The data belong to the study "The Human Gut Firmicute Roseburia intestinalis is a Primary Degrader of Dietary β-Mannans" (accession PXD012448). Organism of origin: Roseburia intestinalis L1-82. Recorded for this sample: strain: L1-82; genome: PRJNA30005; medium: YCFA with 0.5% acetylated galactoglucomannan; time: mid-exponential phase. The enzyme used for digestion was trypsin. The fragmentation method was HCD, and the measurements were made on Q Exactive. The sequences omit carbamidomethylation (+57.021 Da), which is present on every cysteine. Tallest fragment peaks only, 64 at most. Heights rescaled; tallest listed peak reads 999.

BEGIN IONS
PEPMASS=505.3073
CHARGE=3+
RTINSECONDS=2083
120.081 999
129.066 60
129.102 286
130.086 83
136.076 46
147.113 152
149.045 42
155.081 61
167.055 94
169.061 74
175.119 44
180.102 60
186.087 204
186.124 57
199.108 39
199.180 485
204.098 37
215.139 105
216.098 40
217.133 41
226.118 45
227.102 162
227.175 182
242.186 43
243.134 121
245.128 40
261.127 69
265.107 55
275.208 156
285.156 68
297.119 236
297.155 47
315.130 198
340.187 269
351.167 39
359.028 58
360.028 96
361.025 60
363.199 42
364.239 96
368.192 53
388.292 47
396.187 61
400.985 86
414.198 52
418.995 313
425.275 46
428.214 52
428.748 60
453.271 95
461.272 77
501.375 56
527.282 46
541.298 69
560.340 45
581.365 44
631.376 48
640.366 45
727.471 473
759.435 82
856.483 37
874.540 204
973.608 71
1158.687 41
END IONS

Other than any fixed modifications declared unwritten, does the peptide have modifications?
The answer is no.

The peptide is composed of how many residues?
13 amino acid residues.

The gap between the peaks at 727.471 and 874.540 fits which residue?
Gap 147.069: phenylalanine (F), residue mass 147.068.

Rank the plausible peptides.
1) ILEGQVFPELIKK [firm]

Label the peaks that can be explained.
147.113 [y1+]; 275.208 [y2+]; 388.292 [y3+]; 501.375 [y4+]; 727.471 [y6+]; 364.239 [y6++]; 874.540 [y7+]; 973.608 [y8+]; 1158.687 [y10+]; 227.175 [b2+]; 541.298 [b5+]; 640.366 [b6+]; 129.102 [y1-H2O+]; 130.086 [y1-NH3+]; 199.180 [a2+]; 186.087 [GQ internal]; 199.108 [PE-CO internal]; 215.139 [LE-CO internal]; 217.133 [FP-CO internal]; 227.102 [PE internal]; 242.186 [IK internal]; 243.134 [LE internal]; 245.128 [FP internal]; 285.156 [GQV internal]; 297.119 [EGQ-H2O internal]; 315.130 [EGQ internal]; 340.187 [PEL internal]; 414.198 [EGQV internal]; 428.214 [LEGQ internal]; 453.271 [PELI internal]; 581.365 [PELIK internal]; 120.081 [imm(F)]
Further peaks fit a co-eluting peptide: IM[+15.9949]LSSLPGAAVSQVK, 3+, precursor 506.29. Ions: 261.127 [b2+]; 461.272 [y4+]; 560.340 [y5+]; 631.376 [y6+]; 759.435 [y8+]; 856.483 [y9+]